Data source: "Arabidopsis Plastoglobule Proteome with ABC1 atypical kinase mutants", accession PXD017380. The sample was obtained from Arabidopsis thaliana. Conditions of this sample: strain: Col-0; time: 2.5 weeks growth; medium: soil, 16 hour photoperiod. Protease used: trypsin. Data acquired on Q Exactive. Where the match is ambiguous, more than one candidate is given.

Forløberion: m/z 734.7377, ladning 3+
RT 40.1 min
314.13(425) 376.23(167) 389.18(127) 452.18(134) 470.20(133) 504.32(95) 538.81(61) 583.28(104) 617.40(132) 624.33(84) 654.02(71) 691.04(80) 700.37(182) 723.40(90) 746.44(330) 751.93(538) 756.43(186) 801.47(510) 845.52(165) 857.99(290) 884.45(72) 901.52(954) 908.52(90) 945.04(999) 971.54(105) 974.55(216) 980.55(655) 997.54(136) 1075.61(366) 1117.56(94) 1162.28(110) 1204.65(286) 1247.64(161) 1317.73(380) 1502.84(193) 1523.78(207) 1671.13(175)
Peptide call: [Acetyl]-AEASSLVGKLETEVEIKASAK
Confidence in the match: high
PTMs: acetylation on the N-terminus
Formula: C95H164N24O35
Theoretical neutral mass: 2201.1791 Da
Precursor mass error: +5.5 ppm
Explained intensity: 77%
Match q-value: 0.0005
Neutral mass: 2201.191 Da
Order not shown by the fragments: A1-E2, A18-K21
Labelled peaks:
y18(2+): 945.04
y17(2+): 901.52
y19(2+): 980.55
y14(2+): 751.93
y15(2+): 801.47
b3: 314.13
y12: 1317.73
y10: 1075.61
y7: 746.44
y16(2+): 857.99
y11: 1204.65
y9: 974.55
y14: 1502.84
y4: 376.23
y8: 845.52
y6: 617.40
y19-H2O(2+): 971.54
b6-H2O: 583.28
y5: 504.32
y13(2+): 723.40